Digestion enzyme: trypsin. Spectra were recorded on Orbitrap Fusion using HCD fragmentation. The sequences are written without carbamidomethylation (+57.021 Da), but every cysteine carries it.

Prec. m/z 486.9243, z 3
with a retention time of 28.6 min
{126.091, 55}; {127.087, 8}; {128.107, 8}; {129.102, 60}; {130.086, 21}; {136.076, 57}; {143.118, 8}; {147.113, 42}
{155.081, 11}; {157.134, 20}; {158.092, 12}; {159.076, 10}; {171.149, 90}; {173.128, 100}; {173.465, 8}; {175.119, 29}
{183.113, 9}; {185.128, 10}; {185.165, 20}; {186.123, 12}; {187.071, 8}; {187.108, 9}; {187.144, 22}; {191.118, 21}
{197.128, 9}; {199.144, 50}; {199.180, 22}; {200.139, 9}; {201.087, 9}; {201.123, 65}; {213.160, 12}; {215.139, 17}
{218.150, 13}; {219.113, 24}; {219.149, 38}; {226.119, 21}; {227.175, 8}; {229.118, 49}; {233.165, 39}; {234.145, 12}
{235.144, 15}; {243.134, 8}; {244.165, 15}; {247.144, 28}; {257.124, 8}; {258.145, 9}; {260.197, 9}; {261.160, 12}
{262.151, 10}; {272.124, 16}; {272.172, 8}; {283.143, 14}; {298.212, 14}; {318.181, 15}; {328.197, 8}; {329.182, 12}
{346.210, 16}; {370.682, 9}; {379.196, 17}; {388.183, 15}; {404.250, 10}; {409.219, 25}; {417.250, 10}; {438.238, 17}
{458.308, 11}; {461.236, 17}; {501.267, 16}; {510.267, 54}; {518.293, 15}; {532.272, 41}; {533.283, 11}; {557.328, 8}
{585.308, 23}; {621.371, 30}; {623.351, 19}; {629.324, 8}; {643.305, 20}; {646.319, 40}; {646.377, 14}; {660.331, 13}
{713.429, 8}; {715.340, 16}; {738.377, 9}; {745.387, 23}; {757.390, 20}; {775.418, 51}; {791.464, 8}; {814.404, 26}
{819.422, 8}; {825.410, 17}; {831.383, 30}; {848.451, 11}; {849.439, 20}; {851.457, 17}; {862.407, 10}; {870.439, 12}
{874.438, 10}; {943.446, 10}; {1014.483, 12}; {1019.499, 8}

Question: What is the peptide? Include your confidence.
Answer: {"VVVFAEGPQADQAK": "99%"}

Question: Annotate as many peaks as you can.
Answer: 171.15 -> a_2; 201.12 -> y_2-NH3; 129.10 -> y_1-H2O; 199.14 -> b_2; 147.11 -> y_1; 532.27 -> y_5; 814.40 -> y_8; 130.09 -> y_1-NH3; 643.31 -> y_6-NH3; 757.39 -> y_7; 379.20 -> y_7^2+; 461.24 -> y_4; 346.21 -> y_3; 318.18 -> internal-VFA; 283.14 -> internal-GPQ; 298.21 -> b_3; 218.15 -> y_2; 660.33 -> y_6; 1014.48 -> y_10; 329.18 -> y_3-NH3; 417.25 -> internal-VVFA; 943.45 -> y_9; 370.68 -> y_7-NH3^2+; 200.14 -> y_2-H2O; 328.20 -> y_3-H2O

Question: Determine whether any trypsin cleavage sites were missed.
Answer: None.

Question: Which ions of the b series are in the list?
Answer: b2 and b3.

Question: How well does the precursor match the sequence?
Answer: Referenced to the computed m/z of 486.9244, the error is -0.3 ppm.